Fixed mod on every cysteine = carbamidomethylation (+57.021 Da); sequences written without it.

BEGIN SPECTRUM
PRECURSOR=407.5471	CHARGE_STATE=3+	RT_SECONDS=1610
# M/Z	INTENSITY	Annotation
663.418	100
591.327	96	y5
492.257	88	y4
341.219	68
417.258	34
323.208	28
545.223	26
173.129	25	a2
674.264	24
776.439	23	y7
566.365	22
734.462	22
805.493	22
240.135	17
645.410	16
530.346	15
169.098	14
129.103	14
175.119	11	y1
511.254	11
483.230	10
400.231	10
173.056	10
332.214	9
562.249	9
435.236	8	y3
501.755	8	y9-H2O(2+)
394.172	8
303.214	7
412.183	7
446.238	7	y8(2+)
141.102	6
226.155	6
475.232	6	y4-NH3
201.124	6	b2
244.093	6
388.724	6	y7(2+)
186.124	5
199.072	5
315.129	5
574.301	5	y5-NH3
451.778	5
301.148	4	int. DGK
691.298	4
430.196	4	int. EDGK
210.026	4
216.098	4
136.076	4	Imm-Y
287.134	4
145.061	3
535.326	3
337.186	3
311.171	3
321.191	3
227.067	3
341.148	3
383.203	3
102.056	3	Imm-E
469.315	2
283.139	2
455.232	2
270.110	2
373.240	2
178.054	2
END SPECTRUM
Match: TVEDGKVGPYR, probability 99%
PTMs: none
Calculated monoisotopic mass: 1219.6197 Da
Error: -0.2 ppm
Share of listed intensity explained: 34%
Backbone bonds with an ion: 7 of 10
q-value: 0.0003
Neutral mass: 1219.619 Da
Another precursor seems to contribute: DGAAPAAPPKPPK, charge 3, m/z 406.23; its peaks: 173.056: b2 | 244.093: b3 | 315.129: b4 | 341.219: y3 | 412.183: b5 | 469.315: y4 | 566.365: y5 | 663.418: y6 | 734.462: y7 | 805.493: y8

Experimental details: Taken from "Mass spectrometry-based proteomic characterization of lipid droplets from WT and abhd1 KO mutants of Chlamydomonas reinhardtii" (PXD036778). The sample comes from Chlamydomonas reinhardtii. Protein cleavage by trypsin. The peptides were measured on Q Exactive HF.